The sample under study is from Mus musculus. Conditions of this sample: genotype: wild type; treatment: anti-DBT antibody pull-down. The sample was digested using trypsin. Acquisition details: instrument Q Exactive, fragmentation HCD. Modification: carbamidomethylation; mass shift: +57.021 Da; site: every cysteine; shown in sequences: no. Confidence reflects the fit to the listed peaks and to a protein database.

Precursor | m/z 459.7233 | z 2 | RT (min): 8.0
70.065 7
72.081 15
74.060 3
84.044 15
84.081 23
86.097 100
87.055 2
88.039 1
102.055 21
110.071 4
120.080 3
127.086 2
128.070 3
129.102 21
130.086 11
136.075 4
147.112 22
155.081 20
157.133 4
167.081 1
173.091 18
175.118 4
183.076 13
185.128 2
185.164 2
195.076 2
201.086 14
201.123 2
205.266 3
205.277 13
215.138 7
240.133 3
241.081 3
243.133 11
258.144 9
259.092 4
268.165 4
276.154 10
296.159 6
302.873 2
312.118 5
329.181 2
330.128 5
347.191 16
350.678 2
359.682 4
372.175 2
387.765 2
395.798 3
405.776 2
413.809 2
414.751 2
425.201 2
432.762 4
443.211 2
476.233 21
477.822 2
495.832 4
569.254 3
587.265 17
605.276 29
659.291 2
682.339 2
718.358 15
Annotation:
immonium E-H2O: 84.04
immonium K-NH3: 84.08
immonium L/I: 86.10
a1: 102.06
y1-H2O: 129.10
y1-NH3: 130.09
y1: 147.11
int. AL-CO: 157.13
a2: 173.09
b2-H2O: 183.08
int. AL: 185.13
b2: 201.09
int. LE-CO: 215.14
int. EE-H2O: 241.08
int. LE: 243.13
y2-H2O: 258.14
int. EE: 259.09
y2: 276.15
b3-H2O: 296.16
int. EEA-H2O: 312.12
y3-H2O: 329.18
int. EEA: 330.13
y3: 347.19
y6-H2O++: 350.68
y6++: 359.68
int. LEE: 372.18
b4-H2O: 425.20
b4: 443.21
y4: 476.23
y5-H2O: 587.27
y5: 605.28
y6: 718.36
Ranking:
1. EALEEAEK [0.99]
Chemical formula: C38H63N9O17
Monoisotopic mass: 917.4342 Da
Backbone bonds with an ion: 6 of 7
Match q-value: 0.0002
Neutral mass: 917.432 Da
Order not shown by the fragments: E1-A2